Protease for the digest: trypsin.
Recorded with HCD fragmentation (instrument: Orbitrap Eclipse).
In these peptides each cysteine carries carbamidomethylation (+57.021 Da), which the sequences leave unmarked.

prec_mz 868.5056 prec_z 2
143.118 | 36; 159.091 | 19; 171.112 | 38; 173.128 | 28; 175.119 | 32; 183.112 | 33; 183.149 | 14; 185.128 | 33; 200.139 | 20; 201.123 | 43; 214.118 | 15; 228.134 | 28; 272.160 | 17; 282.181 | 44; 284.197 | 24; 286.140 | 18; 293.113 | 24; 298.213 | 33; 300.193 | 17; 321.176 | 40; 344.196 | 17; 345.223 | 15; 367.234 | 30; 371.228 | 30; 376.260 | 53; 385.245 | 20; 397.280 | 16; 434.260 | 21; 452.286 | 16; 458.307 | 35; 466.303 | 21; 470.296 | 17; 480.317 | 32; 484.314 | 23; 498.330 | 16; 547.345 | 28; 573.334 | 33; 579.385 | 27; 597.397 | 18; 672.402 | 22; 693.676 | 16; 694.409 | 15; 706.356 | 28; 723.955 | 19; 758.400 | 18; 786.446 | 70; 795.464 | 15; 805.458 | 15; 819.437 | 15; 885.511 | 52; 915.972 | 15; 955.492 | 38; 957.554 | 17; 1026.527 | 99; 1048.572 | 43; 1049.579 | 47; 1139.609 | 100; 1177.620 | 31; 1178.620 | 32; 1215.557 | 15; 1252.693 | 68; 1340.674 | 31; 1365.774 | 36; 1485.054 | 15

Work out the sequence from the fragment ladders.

Converting the precursor at m/z 868.5056 (2+) to neutral mass gives 1734.997 Da.

The y series is read from the C-terminus and starts from water plus a proton (19.018):
y? 321.176: +302.158 = residues left unassigned
y? 434.260: +113.084 = L/I
y? 547.345: +113.085 = L/I
y? 694.409: +147.064 = F
y? 795.464: +101.055 = T
y? 955.492: +160.028 = C(+57.02)
y? 1026.527: +71.035 = A
y? 1139.609: +113.082 = L/I
y? 1252.693: +113.084 = L/I
y? 1365.774: +113.081 = L/I
Gap between the last y ion and the whole peptide (MH+): 370.23 = residues left unassigned

For the b series, read from the N-terminus and start from a proton (1.007):
b2 201.123: +200.116 = possibly L/I + S, or T + V
b3 300.193: +99.070 = V
b4 371.228: +71.035 = A
b5 484.314: +113.086 = L/I
b6 597.397: +113.083 = L/I

Result: [200.116]VALLLACTFLL[302.158], incomplete where a mass is shown. Any L could be I.

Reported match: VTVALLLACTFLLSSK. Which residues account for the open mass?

VT accounts for the 200.116 gap (calc. 200.116).
SSK accounts for the 302.158 gap (calc. 302.159).
Its calculated mass is 1734.995 Da, and the precursor gives 1734.997.

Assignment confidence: confident
Peak labels: a2 (173.128), b2-H2O (183.112), b2 (201.123), internal TVA (272.160), b3-H2O (282.181), internal VAL (284.197), internal ALL (298.213), b3 (300.193), y3 (321.176), b4 (371.228), internal TVAL (385.245), internal VALL (397.280), y4 (434.260), b5-H2O (466.303), b5 (484.314), y5 (547.345), b6-H2O (579.385), b6 (597.397), y6 (694.409), y7 (795.464), y8 (955.492), y9 (1026.527), y10 (1139.609), y11 (1252.693), y12 (1365.774)